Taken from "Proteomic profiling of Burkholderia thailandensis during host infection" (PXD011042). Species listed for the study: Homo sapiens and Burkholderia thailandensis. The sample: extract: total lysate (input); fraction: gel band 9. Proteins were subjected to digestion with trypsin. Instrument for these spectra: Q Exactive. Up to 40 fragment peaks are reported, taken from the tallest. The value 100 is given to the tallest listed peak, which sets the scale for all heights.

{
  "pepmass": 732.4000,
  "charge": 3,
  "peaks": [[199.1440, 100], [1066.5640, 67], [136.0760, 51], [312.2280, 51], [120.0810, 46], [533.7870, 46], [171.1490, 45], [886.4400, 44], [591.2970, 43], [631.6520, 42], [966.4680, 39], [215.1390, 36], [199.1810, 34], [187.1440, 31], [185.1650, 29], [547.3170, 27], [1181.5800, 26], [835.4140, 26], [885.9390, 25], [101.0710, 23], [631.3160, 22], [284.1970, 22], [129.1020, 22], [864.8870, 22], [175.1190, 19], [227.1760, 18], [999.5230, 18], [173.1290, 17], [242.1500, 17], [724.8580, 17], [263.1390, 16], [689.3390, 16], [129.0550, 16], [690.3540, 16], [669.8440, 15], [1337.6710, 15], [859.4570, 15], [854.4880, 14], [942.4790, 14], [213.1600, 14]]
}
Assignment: VVIITGFQGVDPDGHITTLGR
How sure: 99%
Precursor error: +1.6 ppm; Bonds covered: 10 of 20; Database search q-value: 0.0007; From protein: Aspartokinase (C7S16_1268, A0AAW9D5E5); Organism: Burkholderia thailandensis; Neutral mass: 2194.178 Da; Stretches of unproven order: G6-Q8, G9-V10, P12-D13, G14-I16, T17-G20
Peak annotations: Q immonium 101.0710, F immonium 120.0810, a2 171.1490, y1 175.1190, int. VI-CO 185.1650, int. IT-CO 187.1440, b2 199.1440, int. II-CO 199.1810, int. VI 213.1600, int. IT 215.1390, int. II 227.1760, b3 312.2280, y10^2 533.7870, y5 547.3170, y11^2 591.2970, y14-NH3^2 724.8580, y16^2 835.4140, y8 854.4880, y17^2 885.9390, y17^2 iso1 886.4400, y18^2 942.4790, y10 1066.5640, y11 1181.5800, y13 1337.6710